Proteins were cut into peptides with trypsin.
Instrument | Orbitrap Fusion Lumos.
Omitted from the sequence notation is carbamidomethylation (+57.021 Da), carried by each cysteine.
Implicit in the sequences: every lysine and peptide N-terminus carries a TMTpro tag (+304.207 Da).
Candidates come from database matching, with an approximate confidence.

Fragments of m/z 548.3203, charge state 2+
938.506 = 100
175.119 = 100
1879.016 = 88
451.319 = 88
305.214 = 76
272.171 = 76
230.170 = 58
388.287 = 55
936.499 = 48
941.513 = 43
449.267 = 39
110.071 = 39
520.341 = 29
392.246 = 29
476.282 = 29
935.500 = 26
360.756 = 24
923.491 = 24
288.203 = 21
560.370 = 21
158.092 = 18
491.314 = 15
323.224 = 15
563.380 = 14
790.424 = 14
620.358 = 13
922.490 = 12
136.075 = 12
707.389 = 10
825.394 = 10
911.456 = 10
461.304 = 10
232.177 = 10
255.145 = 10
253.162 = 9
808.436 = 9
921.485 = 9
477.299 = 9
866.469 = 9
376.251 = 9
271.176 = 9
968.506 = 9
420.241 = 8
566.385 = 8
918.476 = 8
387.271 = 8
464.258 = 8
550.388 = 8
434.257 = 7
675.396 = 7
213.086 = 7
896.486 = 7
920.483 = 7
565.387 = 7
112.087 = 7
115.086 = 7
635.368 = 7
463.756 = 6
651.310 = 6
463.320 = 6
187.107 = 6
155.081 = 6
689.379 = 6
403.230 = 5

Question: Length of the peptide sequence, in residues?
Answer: It has 7 residues.

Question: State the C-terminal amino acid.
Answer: It is arginine (R).

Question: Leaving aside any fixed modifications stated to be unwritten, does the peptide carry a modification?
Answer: No reportable modification.

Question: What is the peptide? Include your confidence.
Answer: SVESTLR [0.99]

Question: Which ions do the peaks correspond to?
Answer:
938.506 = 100 unknown
175.119 = 100 y1
1879.016 = 88 unknown
451.319 = 88 unknown
305.214 = 76 tag ion
272.171 = 76 unknown
230.170 = 58 unknown
388.287 = 55 unknown
936.499 = 48 unknown
941.513 = 43 unknown
449.267 = 39 unknown
110.071 = 39 unknown
520.341 = 29 unknown
392.246 = 29 b1
476.282 = 29 y4
935.500 = 26 unknown
360.756 = 24 unknown
923.491 = 24 unknown
288.203 = 21 y2
560.370 = 21 unknown
158.092 = 18 y1-NH3
491.314 = 15 b2
323.224 = 15 unknown
563.380 = 14 unknown
790.424 = 14 b5-H2O
620.358 = 13 b3
922.490 = 12 unknown
136.075 = 12 unknown
707.389 = 10 b4
825.394 = 10 unknown
911.456 = 10 unknown
461.304 = 10 unknown
232.177 = 10 unknown
255.145 = 10 unknown
253.162 = 9 unknown
808.436 = 9 b5
921.485 = 9 unknown
477.299 = 9 unknown
866.469 = 9 unknown
376.251 = 9 unknown
271.176 = 9 y2-NH3
968.506 = 9 unknown
420.241 = 8 unknown
566.385 = 8 unknown
918.476 = 8 unknown
387.271 = 8 unknown
464.258 = 8 unknown
550.388 = 8 unknown
434.257 = 7 unknown
675.396 = 7 unknown
213.086 = 7 unknown
896.486 = 7 unknown
920.483 = 7 unknown
565.387 = 7 unknown
112.087 = 7 immonium R-NH3
115.086 = 7 unknown
635.368 = 7 unknown
463.756 = 6 unknown
651.310 = 6 unknown
463.320 = 6 a2
187.107 = 6 unknown
155.081 = 6 unknown
689.379 = 6 b4-H2O
403.230 = 5 unknown

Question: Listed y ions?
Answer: y1, y2 and y4.

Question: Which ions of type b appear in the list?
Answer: b1, b2, b3, b4 and b5.

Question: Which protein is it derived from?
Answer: Rho-associated protein kinase 2 (Rock2, P70336), residues 493 to 499.

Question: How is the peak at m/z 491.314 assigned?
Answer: At m/z 491.314 the ion is b2, which denotes the first 2 residues (SV), charge 1+.